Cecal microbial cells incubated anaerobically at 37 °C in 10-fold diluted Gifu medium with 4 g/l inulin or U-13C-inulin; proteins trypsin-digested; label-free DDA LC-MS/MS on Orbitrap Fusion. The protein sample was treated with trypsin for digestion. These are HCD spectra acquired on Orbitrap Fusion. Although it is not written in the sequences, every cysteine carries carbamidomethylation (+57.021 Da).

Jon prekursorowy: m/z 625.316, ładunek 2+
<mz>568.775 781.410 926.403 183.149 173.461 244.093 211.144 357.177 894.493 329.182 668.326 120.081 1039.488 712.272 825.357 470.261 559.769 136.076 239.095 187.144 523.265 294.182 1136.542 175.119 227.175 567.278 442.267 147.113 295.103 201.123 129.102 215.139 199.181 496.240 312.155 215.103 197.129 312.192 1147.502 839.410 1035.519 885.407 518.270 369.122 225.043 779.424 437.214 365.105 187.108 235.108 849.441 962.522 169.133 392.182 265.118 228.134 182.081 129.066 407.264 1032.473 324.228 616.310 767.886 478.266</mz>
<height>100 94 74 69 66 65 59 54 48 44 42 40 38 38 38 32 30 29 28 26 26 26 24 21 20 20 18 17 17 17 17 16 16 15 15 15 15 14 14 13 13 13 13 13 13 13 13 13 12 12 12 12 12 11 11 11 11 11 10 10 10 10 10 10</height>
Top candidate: IPLTICDFDR - almost certain, 99%
Modifications: only the fixed ones; Bonds covered: 7 of 9; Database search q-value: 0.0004; Order taken from the database: C6-D7, F8-D9
Assignments:
y1 +R 175.119
y3 +FD 437.214
y5 +CD 712.272
y6 +I 825.357
y7 +T 926.403
y8 +L 1039.488
y9 +P 1136.542
y9(2+) 568.775
b2 +IP 211.144
b3 +L 324.228
y9-18(2+) 559.769
b4-18 407.264
a2 183.149
precursor-18(2+) 616.310
int. PLT-18 294.182
int. PLT 312.192
immonium F 120.081